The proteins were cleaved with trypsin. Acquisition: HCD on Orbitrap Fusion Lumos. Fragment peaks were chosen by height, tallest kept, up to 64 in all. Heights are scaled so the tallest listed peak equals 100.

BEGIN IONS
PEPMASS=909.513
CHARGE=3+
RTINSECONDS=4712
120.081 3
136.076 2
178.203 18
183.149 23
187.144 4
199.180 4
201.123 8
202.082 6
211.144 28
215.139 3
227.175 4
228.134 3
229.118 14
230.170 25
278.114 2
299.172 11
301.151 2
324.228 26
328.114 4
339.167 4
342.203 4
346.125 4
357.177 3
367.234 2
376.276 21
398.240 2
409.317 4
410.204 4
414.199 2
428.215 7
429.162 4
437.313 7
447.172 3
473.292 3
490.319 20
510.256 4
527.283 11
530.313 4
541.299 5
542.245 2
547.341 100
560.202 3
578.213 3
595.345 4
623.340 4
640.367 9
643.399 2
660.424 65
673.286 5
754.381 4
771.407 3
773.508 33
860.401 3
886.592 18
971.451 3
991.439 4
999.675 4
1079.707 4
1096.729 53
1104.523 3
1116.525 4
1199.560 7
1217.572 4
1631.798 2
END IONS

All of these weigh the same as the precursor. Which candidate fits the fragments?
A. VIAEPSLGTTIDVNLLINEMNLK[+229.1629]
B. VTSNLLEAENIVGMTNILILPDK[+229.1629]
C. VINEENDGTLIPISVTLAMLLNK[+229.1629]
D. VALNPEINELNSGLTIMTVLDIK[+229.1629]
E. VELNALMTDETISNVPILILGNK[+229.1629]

(E)
Looking at matched b and y ions, we get 1 for A, 2 for B, 2 for C, 2 for D and 15 for E.

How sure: 99%
Fragment assignments:
mz,ion
183.149,int(PI-CO)
187.144,int(TI-CO)
199.180,int(IL-CO)
201.123,a2
202.082,int(SN)
211.144,int(PI)
215.139,int(TI)
227.175,int(IL)
228.134,int(LN)
229.118,b2
230.170,intact tag
299.172,int(LNA)
301.151,int(SNV)
324.228,int(PIL)
328.114,int(TDE-H2O)
339.167,int(ELN-H2O)
342.203,b3
346.125,int(TDE)
357.177,int(ELN)
376.276,y1
398.240,int(ILGN)
428.215,int(ELNA)
437.313,int(PILI)
447.172,int(TDET)
473.292,y2-NH3
490.319,y2
510.256,b5-NH3
527.283,b5
530.313,y3-NH3
547.341,y3
623.340,b6-NH3
640.367,b6
643.399,y4-NH3
660.424,y4
754.381,b7-NH3
771.407,b7
773.508,y5
886.592,y6
999.675,y7
1079.707,y8-NH3
1096.729,y8
1116.525,b10
1199.560,b11-H2O
1217.572,b11